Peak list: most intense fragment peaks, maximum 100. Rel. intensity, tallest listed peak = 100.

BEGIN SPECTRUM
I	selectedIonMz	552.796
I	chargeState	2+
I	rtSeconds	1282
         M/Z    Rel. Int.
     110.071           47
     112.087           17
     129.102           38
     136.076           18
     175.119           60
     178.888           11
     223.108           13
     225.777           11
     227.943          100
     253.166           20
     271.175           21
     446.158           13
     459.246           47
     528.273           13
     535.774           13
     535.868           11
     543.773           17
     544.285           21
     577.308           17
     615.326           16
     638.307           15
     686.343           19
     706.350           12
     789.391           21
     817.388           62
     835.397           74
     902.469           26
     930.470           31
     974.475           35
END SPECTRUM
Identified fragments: immonium R-NH3 = 112.087, y1 = 175.119, b2-NH3 = 253.166, y2-NH3 = 271.175, b4 = 528.273, prec-NH3^2 = 544.285, y5 = 577.308, b6 = 686.343, y6 = 706.350, a7 = 789.391, b7 = 817.388, y7 = 835.397, a8 = 902.469, b8 = 930.470, y8-NH3 = 974.475
Candidate peptides:
  IREESAMLR - 99%
Calculated monoisotopic mass: 1103.5757 Da | Explained intensity: 55% | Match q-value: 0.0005 | From protein: Guanidino acid hydrolase, mitochondrial (Agmat, G5BRT0) | Position in protein: 85-93 | Protein's organism: Heterocephalus glaber | Neutral mass: 1103.577 Da

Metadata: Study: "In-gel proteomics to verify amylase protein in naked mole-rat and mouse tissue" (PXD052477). Species listed for the study: Mus musculus and Heterocephalus glaber. Sample conditions: extract: in-gel tryptic digest. Proteolysis was carried out with trypsin. Instrument: Orbitrap Exploris 480; fragmentation: HCD.